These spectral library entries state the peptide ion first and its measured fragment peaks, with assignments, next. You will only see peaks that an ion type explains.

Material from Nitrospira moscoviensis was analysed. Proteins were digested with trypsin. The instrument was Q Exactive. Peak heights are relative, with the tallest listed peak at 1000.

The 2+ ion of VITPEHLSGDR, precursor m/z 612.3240
86.097 871 imm(L/I) | 88.040 50 imm(D) | 102.056 49 imm(E) | 110.072 331 imm(H) | 112.087 43 imm(R-NH3) | 158.093 30 y(1)-NH3 | 171.113 62 internal TP-CO | 175.119 423 y(1) | 185.165 1000 a(2) | 199.108 115 internal TP
213.160 677 b(2) | 215.140 94 internal IT | 223.157 32 internal HL-CO | 227.103 84 internal PE | 249.100 27 internal EH-H2O | 251.151 87 internal HL | 267.109 42 internal EH | 314.208 108 b(3) | 338.182 60 internal HLS | 342.676 239 y(6) 2+
347.168 55 y(3) | 364.161 44 internal PEH | 380.193 30 internal EHL | 407.198 36 y(7) 2+ | 434.201 233 y(4) | 455.723 216 y(8) 2+ | 477.247 33 internal PEHL | 506.248 163 y(9) 2+ | 547.285 255 y(5) | 684.345 302 y(6)
910.439 517 y(8) | 1011.490 198 y(9)
Match confidence: 99%

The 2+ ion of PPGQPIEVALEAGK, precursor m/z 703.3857
101.071 326 imm(Q) | 102.055 232 imm(E) | 129.102 1000 y(1)-H2O | 130.086 461 y(1)-NH3 | 147.112 772 y(1) | 167.117 108 a(2) | 186.123 279 y(2)-H2O | 195.112 124 b(2) | 204.133 835 y(2) | 252.132 136 b(3)
258.143 264 y(3)-NH3 | 275.170 686 y(3) | 283.139 537 internal PGQ | 300.154 80 internal EVA | 340.185 180 internal PIE | 352.196 227 a(4) | 380.190 644 b(4) | 386.201 133 y(4)-H2O | 404.210 255 y(4) | 439.252 116 internal PIEV
510.288 143 internal PIEVA | 517.293 118 y(5) | 588.328 151 y(6) | 590.326 91 b(6) | 623.374 98 internal PIEVAL | 687.390 133 y(7) | 719.365 251 b(7) | 816.433 123 y(8) | 818.434 284 b(8) | 889.472 418 b(9)
1002.541 130 b(10) | 1026.580 547 y(10) | 1131.582 142 b(11)
Match confidence: 99%